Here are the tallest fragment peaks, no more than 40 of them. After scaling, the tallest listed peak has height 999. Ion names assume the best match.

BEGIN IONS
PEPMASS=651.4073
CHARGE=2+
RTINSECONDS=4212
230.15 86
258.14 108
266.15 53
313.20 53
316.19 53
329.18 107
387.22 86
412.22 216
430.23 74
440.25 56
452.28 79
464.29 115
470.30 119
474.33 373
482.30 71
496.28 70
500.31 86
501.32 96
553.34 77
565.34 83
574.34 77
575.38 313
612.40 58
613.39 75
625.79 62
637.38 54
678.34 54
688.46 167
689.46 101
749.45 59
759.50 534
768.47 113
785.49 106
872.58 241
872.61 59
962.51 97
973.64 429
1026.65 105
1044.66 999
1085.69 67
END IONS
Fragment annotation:
| m/z | ion |
|---|---|
| 474.33 | y4 |
| 575.38 | y5 +T |
| 688.46 | y6 +I |
| 759.50 | y7 +A |
| 872.58 | y8 +L |
| 973.64 | y9 +T |
| 1044.66 | y10 +A |
| 258.14 | b2 +(+57.02)-SI |
| 329.18 | b3 +A |
| 430.23 | b4 +T |
| 1026.65 | y10-H2O |
| 412.22 | b4-H2O |
| 230.15 | a2 |
| 316.19 | internal-ITT |
| 387.22 | internal-AITT |
ID: (+57.02)-SIATLAITTLLK - more likely than not, 65%
Neutral mass: 1300.800 Da

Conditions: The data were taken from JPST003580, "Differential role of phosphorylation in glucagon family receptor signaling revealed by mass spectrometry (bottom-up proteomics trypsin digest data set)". Source organism: Homo sapiens. The study asks which C-terminal tail residues of glucagon-family class B1 GPCRs (GCGR, GIPR, GLP-1R) become phosphorylated after agonist stimulation. In this bottom-up dataset, HEK293-derived cells transiently expressing FLAG-tagged GCGR or GIPR were stimulated for 10 min with 1 µM native peptide agonist or DMSO vehicle. In a further GCGR experiment, cells were treated with a biotinylated agonist or antagonist and the receptor was enriched on streptavidin. Receptors were immunoprecipitated or enriched and digested with trypsin for phosphopeptide quantification. Experimental condition: strain: FreeStyle 293-F; material: cells; treatment: vehicle (DMSO); time: 10 min. Digestion: trypsin.